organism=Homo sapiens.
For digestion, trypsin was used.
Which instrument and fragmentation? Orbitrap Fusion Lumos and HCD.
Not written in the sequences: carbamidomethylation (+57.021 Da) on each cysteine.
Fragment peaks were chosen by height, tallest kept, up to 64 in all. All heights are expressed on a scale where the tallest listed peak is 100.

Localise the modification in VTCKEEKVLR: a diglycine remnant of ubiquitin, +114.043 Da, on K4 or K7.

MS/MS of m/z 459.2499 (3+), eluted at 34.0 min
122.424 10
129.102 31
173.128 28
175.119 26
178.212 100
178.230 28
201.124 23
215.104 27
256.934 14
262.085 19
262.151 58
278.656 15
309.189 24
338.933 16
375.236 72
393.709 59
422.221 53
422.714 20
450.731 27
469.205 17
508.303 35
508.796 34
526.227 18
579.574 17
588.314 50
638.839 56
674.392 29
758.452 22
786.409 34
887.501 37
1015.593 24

K7 accounts for y5 at 758.452 and y6 at 887.501, which K4 cannot do. The peptide is VTCKEEK[+114.0429]VLR, with the modification on K7.

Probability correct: 99%
Annotation: y1 +R (175.119) | y5 (758.452) | y6 +E (887.501) | y7 +K (1015.593) | y7++ (508.303) | y8++ +C (588.314) | y9++ +T (638.839) | b2 +VT (201.124) | a2 (173.128)